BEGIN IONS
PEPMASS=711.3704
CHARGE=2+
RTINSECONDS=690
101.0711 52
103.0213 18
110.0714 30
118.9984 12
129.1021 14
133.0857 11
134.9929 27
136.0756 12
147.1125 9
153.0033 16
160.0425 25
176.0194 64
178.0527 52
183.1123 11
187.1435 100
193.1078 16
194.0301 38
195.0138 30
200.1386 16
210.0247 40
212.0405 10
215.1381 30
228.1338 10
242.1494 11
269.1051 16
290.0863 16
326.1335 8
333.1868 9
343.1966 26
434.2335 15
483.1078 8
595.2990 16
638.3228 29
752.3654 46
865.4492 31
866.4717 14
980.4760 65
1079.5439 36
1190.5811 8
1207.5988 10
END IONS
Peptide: TLQVDINGFTTGR (prob. 99%)
Modifications: none
Formula: C61H100N18O21
Error: -3.4 ppm
Matched intensity: 51%
Bonds covered: 8 of 12
Protein: Transforming growth factor beta-1 proprotein (TGFB1, P01137)
Protein positions: 231-243
Observed mass: 1420.726 Da
Residues whose order the peaks leave open: T1-L2, G8-F9, T11-R13
Explained peaks: 101.0711 immonium Q | 187.1435 a2 | 200.1386 int QV-28 | 215.1381 b2 | 228.1338 int QV | 242.1494 int LQ | 333.1868 y3 | 343.1966 b3 | 434.2335 y4 | 595.2990 y11-18^2 | 638.3228 y6 | 752.3654 y7 | 865.4492 y8 | 980.4760 y9 | 1079.5439 y10 | 1190.5811 y11-17 | 1207.5988 y11

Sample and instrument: Organism: Homo sapiens. Conditions of this sample: material: recombinant latency-associated peptide of TGF-beta1. Fragment ions were generated by HCD.